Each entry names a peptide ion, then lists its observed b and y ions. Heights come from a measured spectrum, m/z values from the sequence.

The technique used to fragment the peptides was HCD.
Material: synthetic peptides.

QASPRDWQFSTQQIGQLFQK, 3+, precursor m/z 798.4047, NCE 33
(147.113; 25) <y1>
(200.103; 22) <b2>
(275.171; 18) <y2>
(422.240; 39) <y3>
(535.324; 28) <y4>
(540.289; 6) <b5>
(655.316; 7) <b6>
(720.404; 100) <y6>
(780.863; 6) <b13(2+)>
(833.488; 51) <y7>
(841.395; 22) <b7>
(961.547; 33) <y8>
(969.454; 51) <b8>
(1054.040; 6) <y17(2+)>
(1089.605; 29) <y9>
(1097.556; 22) <y18(2+)>
(1116.522; 9) <b9>
(1190.653; 17) <y10>
(1203.554; 7) <b10>
(1304.602; 6) <b11>

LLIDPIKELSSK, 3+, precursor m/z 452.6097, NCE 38
(147.113; 16) <y1>
(227.175; 31) <b2>
(234.145; 18) <y2>
(321.177; 22) <y3>
(346.203; 3) <y6(2+)>
(402.745; 4) <y7(2+)>
(434.261; 24) <y4>
(451.271; 100) <y8(2+)>
(455.286; 2) <b4>
(508.785; 19) <y9(2+)>
(563.304; 39) <y5>
(621.869; 2) <y11(2+)>
(691.398; 79) <y6>
(804.483; 26) <y7>
(901.535; 41) <y8>
(1016.562; 15) <y9>

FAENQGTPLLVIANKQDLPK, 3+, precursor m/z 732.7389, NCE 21
(219.113; 30) <b2>
(244.166; 10) <y2>
(348.155; 15) <b3>
(462.198; 10) <b4>
(590.257; 15) <b5>
(724.945; 35) <y13(2+)>
(775.469; 15) <y14(2+)>
(803.980; 100) <y15(2+)>
(868.009; 25) <y16(2+)>
(925.031; 45) <y17(2+)>
(989.552; 30) <y18(2+)>
(1025.071; 5) <y19(2+)>

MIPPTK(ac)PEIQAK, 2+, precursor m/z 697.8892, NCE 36
(147.113; 27) <y1>
(218.150; 22) <y2>
(245.132; 5) <b2>
(346.208; 6) <y3>
(428.250; 1) <y7(2+)>
(459.293; 7) <y4>
(478.774; 2) <y8(2+)>
(527.301; 47) <y9(2+)>
(575.827; 100) <y10(2+)>
(632.369; 4) <y11(2+)>
(685.388; 47) <y6>
(855.493; 11) <y7>
(956.541; 9) <y8>
(1053.594; 18) <y9>
(1150.647; 18) <y10>

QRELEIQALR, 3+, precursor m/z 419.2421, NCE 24
(175.119; 15) <y1>
(207.608; 2) <b3(2+)>
(244.153; 5) <y4(2+)>
(264.150; 3) <b4(2+)>
(285.167; 2) <b2>
(288.203; 13) <y2>
(300.695; 11) <y5(2+)>
(328.672; 18) <b5(2+)>
(359.240; 75) <y3>
(385.214; 4) <b6(2+)>
(414.210; 9) <b3>
(449.243; 2) <b7(2+)>
(487.299; 100) <y4>
(527.294; 18) <b4>
(564.330; 2) <y9(2+)>
(600.383; 24) <y5>
(656.336; 83) <b5>
(729.425; 3) <y6>
(769.420; 12) <b6>

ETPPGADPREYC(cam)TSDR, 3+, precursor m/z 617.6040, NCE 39
(175.119; 13) <y1>
(478.226; 1) <y4>
(543.735; 1) <y8(2+)>
(592.262; 100) <y9(2+)>
(638.256; 1) <y5>
(713.804; 2) <y12(2+)>
(762.331; 8) <y13(2+)>
(801.320; 2) <y6>
(810.857; 3) <y14(2+)>
(930.362; 4) <y7>

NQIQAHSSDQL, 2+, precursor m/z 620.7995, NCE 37
(132.102; 13) <y1>
(243.109; 100) <b2>
(260.160; 5) <y2>
(356.193; 22) <b3>
(375.187; 1) <y3>
(379.177; 3) <y7(2+)>
(433.709; 2) <b8(2+)>
(484.251; 2) <b4>
(549.251; 3) <y5>
(686.310; 23) <y6>
(692.347; 4) <b6>
(757.348; 15) <y7>
(779.379; 3) <b7>
(866.411; 2) <b8>
(885.406; 9) <y8>
(981.438; 13) <b9>
(998.490; 17) <y9>
(1109.497; 3) <b10>

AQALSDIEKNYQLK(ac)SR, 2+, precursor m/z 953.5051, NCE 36
(175.119; 10) <y1>
(200.103; 100) <b2>
(262.151; 11) <y2>
(271.140; 85) <b3>
(384.224; 9) <b4>
(432.257; 13) <y3>
(539.804; 3) <y8(2+)>
(545.341; 16) <y4>
(586.283; 4) <b6>
(673.399; 13) <y5>
(761.897; 3) <y12(2+)>
(818.439; 3) <y13(2+)>
(836.462; 29) <y6>
(853.957; 4) <y14(2+)>
(950.505; 52) <y7>
(1078.600; 51) <y8>
(1207.643; 54) <y9>
(1320.727; 31) <y10>
(1435.754; 18) <y11>
(1522.786; 50) <y12>
(1635.870; 12) <y13>
(1706.907; 11) <y14>

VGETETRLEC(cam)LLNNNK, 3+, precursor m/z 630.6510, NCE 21
(157.097; 16) <b2>
(286.140; 15) <b3>
(375.199; 3) <y3>
(387.187; 7) <b4>
(438.224; 4) <y7(2+)>
(443.735; 1) <b8(2+)>
(489.242; 15) <y4>
(502.745; 1) <y8(2+)>
(508.256; 12) <b9(2+)>
(516.230; 4) <b5>
(588.272; 15) <b10(2+)>
(602.326; 18) <y5>
(637.338; 7) <y10(2+)>
(644.814; 13) <b11(2+)>
(687.862; 25) <y11(2+)>
(701.356; 7) <b12(2+)>
(715.410; 7) <y6>
(752.383; 26) <y12(2+)>
(758.377; 3) <b13(2+)>
(802.907; 65) <y13(2+)>
(867.428; 40) <y14(2+)>
(875.440; 10) <y7>
(895.939; 100) <y15(2+)>
(1004.483; 3) <y8>
(1015.505; 3) <b9>